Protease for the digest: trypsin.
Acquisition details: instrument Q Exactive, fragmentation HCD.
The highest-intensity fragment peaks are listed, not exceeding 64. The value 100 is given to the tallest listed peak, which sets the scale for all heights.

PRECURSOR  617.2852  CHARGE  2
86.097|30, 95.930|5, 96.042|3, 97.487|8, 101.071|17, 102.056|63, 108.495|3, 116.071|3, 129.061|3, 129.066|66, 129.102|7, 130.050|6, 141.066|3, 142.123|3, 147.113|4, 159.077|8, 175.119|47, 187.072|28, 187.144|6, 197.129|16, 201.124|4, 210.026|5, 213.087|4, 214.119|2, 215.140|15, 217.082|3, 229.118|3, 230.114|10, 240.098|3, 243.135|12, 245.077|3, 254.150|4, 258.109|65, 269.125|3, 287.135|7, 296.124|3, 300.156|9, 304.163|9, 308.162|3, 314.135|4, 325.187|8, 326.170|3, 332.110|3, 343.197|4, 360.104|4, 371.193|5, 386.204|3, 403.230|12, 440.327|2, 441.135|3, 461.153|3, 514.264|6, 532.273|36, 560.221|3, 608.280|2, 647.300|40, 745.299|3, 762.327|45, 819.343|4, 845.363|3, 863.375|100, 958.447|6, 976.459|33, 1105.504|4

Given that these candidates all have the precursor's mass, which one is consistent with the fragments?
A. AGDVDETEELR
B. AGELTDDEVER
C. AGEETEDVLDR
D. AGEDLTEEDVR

It's B: AGELTDDEVER.

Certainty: very high
Peak annotations:
86.097 immonium L/I
101.071 a2
102.056 immonium E
129.066 b2
159.077 int GE-CO
175.119 y1
187.072 int GE
187.144 int LT-CO
197.129 int LT-H2O
201.124 int EV-CO
215.140 int LT
217.082 int TD
229.118 int EV
230.114 a3
240.098 b3-H2O
243.135 int EL
245.077 int DE
258.109 b3
287.135 y2-NH3
300.156 int GEL
304.163 y2
332.110 int TDD
343.197 a4
360.104 int DDE
371.193 b4
386.204 y3-NH3
403.230 y3
461.153 int TDDE
514.264 y4-H2O
532.273 y4
608.280 p-H2O++
647.300 y5
745.299 y6-NH3
762.327 y6
845.363 y7-H2O
863.375 y7
958.447 y8-H2O
976.459 y8
1105.504 y9